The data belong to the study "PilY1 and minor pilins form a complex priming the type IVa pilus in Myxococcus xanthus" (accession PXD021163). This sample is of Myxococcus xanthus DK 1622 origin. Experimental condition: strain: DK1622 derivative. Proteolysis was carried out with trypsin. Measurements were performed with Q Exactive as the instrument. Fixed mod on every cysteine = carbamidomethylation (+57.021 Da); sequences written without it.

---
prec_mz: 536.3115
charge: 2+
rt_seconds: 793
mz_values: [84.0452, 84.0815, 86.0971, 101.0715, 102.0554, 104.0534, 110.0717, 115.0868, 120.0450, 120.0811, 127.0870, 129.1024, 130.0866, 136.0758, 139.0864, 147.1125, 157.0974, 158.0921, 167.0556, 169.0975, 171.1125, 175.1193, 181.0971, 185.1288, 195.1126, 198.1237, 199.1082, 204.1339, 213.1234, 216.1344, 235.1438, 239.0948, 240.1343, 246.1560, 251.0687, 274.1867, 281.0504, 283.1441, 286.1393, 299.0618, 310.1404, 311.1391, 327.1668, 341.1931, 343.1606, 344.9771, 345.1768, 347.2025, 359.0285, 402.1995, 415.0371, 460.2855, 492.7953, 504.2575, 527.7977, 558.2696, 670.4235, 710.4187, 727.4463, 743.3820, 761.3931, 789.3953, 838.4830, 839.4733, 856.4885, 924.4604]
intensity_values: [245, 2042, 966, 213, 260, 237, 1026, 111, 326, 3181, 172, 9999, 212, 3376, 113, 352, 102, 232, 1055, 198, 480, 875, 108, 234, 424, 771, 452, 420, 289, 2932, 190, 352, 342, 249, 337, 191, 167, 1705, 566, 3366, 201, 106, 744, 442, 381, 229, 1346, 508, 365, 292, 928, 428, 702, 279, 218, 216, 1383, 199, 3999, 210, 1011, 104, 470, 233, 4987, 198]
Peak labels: 175.1193: y1 +R, 246.1560: y2 +A, 347.2025: y3 +T, 460.2855: y4 +L, 670.4235: y6 +PL, 727.4463: y7 +G, 856.4885: y8 +E, 492.7953: y9 2+ +K, 216.1344: b2 +SK, 345.1768: b3 +E, 402.1995: b4 +G, 158.0921: y1-NH3, 710.4187: y7-NH3, 838.4830: y8-H2O, 198.1237: b2-H2O, 199.1082: b2-NH3, 327.1668: b3-H2O, 527.7977: p-NH3 2+, 84.0452: E-H2O immonium, 84.0815: K-NH3 immonium, 86.0971: L/I immonium, 102.0554: E immonium
Candidate: SKEGPLLTAR
How sure: 0.99
Modifications: none
Elemental formula: C46H82N14O15
Precursor error: +0.0 ppm
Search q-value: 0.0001
Protein's organism: Myxococcus xanthus
Stretches of unproven order: P5-L6